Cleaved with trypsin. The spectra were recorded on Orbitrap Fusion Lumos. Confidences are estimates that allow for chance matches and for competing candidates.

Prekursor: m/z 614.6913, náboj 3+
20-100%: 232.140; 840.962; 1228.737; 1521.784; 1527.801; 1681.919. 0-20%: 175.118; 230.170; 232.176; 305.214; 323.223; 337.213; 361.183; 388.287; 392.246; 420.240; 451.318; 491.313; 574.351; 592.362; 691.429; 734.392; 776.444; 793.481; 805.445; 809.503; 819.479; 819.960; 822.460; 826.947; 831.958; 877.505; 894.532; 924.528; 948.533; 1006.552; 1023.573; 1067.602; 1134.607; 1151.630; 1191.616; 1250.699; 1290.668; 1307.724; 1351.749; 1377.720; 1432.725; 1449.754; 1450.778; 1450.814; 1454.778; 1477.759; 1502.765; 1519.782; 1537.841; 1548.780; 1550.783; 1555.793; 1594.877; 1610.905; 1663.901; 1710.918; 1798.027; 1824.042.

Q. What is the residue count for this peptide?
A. A total of 11 residues.

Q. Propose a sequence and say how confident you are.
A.
1. (tmtpro)-SVTVQETK(tmtpro)EGR [0.99]

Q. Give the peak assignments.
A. 175.118 y1 | 232.140 y2 | 305.214 cleaved tag | 361.183 y3 | 392.246 b1 | 491.313 b2 | 574.351 b3-H2O | 592.362 b3 | 691.429 b4 | 793.481 y4 | 877.505 y5-NH3 | 894.532 y5 | 948.533 b6 | 1006.552 y6-NH3 | 1023.573 y6 | 1134.607 y7-NH3 | 1151.630 y7 | 1250.699 y8 | 1351.749 y9 | 1450.814 y10

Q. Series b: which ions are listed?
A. b1, b2, b3, b4 and b6.

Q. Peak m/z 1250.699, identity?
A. m/z 1250.699: y8, the last 8 residues (VQETKEGR), charge 1+.

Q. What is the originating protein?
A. Kininogen-1 (Kng1, O08677), residues 389 to 399; the same sequence is also encoded elsewhere (other genes: 1).

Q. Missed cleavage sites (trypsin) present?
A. The chain stayed uncut after K8, which makes 1.